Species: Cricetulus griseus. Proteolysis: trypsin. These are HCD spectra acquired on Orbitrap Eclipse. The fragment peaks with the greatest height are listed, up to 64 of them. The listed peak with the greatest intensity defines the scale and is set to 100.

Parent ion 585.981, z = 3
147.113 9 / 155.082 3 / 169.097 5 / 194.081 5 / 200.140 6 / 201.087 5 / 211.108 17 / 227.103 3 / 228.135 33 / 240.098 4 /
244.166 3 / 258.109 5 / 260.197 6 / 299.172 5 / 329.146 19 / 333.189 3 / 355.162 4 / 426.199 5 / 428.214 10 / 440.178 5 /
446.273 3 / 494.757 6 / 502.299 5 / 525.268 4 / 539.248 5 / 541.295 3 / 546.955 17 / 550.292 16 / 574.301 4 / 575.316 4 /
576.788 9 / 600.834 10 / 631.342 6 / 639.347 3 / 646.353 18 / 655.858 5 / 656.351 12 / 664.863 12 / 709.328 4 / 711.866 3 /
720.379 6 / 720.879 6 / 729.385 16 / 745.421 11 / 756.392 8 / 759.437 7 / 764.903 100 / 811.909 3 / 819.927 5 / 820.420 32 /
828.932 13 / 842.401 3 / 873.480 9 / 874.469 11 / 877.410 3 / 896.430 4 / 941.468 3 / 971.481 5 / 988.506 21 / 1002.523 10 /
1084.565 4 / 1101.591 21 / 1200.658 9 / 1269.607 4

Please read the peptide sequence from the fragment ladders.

Neutral mass 1754.921 Da (precursor m/z 585.981, 3+).

In the y series, reading runs from the C-terminus and begins at water plus a proton (19.018):
y1 147.113: +128.095 = K
y2 260.197: +113.084 = L/I
y4 502.299: +242.102 = possibly N + Q
y5 631.342: +129.043 = E
y6 759.437: +128.095 = K
y7 874.469: +115.032 = D
y8 988.506: +114.037 = N
y9 1101.591: +113.085 = L/I
y10 1200.658: +99.067 = V
Between the last y ion and the whole peptide (MH+): 555.27 = a gap of unknown composition

The b-ion series, read from the N-terminus, with a start of 1.007 (one proton):
b2 228.135: +227.128 = possibly A + R, or L/I + N, or Q + V
b3 299.172: +71.037 = A
b4 428.214: +129.042 = E

The complement of y 1200.658 lies 128.06 from b 428.214: Q

Partial sequence: [gap 227.128]AEQVLNDKE[gap 242.102]LK. Leu and Ile weigh the same, so both are written L.

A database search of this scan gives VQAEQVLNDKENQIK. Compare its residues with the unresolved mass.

227.128 = VQ (calculated 227.127)
242.102 = NQ (calculated 242.102)
Total: 1754.916 Da calculated, 1754.921 Da from the precursor.

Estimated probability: 0.99
What each peak is: 147.113 (y1+), 200.140 (a2+), 201.087 (int AE), 211.108 (b2-NH3+), 228.135 (b2+), 240.098 (int EQ-H2O), 258.109 (int EQ), 260.197 (y2+), 299.172 (b3+), 329.146 (int QAE), 428.214 (b4+), 494.757 (y8++), 502.299 (y4+), 539.248 (b5-NH3+), 600.834 (y10++), 631.342 (y5+), 655.858 (y11-H2O++), 656.351 (y11-NH3++), 664.863 (y11++), 720.379 (y12-H2O++), 720.879 (y12-H2O++ isotope), 729.385 (y12++), 756.392 (y13-NH3++), 759.437 (y6+), 764.903 (y13++), 819.927 (y14-H2O++), 820.420 (y14-NH3++), 828.932 (y14++), 874.469 (y7+), 971.481 (y8-NH3+), 988.506 (y8+), 1084.565 (y9-NH3+), 1101.591 (y9+), 1200.658 (y10+)
Likely also present: APEQVAEIASR, charge 2, m/z 585.81; its peaks: 169.097 (b2+), 333.189 (y3+), 426.199 (b4+), 446.273 (y4+), 525.268 (b5+), 575.316 (y5+), 646.353 (y6+), 745.421 (y7+), 873.480 (y8+), 1002.523 (y9+)